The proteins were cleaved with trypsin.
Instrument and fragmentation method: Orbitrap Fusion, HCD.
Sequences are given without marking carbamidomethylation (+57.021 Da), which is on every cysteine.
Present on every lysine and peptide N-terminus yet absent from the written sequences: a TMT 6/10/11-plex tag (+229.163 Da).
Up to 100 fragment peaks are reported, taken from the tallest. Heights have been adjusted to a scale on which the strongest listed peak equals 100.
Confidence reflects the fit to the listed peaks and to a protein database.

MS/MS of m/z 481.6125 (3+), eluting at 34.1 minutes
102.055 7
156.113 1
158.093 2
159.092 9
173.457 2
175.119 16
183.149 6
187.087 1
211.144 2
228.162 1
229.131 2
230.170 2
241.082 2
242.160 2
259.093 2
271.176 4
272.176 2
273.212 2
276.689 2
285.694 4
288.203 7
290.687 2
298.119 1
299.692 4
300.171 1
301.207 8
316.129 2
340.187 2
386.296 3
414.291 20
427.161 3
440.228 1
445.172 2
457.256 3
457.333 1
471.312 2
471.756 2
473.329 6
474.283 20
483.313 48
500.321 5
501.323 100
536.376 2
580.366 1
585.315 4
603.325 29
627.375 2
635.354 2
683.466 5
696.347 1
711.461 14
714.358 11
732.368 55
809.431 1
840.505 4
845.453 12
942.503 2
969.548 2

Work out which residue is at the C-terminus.
It is arginine (R).

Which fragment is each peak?
ion	m/z
imm(E)	102.055
y1-NH3	158.093
imm(W)	159.092
y1	175.119
int. PL-CO	183.149
int. PL	211.144
y3-NH3^2	229.131
whole tag	230.170
int. EE-H2O	241.082
int. EE	259.093
y2-NH3	271.176
int. WL-CO	272.176
a1	273.212
y2	288.203
int. EW-H2O	298.119
int. WL	300.171
b1	301.207
int. EW	316.129
int. PLE	340.187
a2	386.296
b2	414.291
int. EEW-H2O	427.161
int. EEW	445.172
y3-NH3	457.256
y7^2	471.756
a3	473.329
y3	474.283
b3-H2O	483.313
b3	501.323
b4-H2O	580.366
y4-H2O	585.315
y4	603.325
a5	683.466
b5	711.461
y5-H2O	714.358
y5	732.368
b6	840.505
y6	845.453
y7	942.503
b7	969.548

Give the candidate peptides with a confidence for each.
ALSPLEEWLR
Certainty: confident, 99%

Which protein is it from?
Valine--tRNA ligase (VARS1, P26640), residues 138 to 147.

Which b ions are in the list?
b1, b2, b3, b5, b6 and b7.

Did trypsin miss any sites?
Count: 0.

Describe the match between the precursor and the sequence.
The calculated m/z is 481.6117, so the error is +1.7 ppm.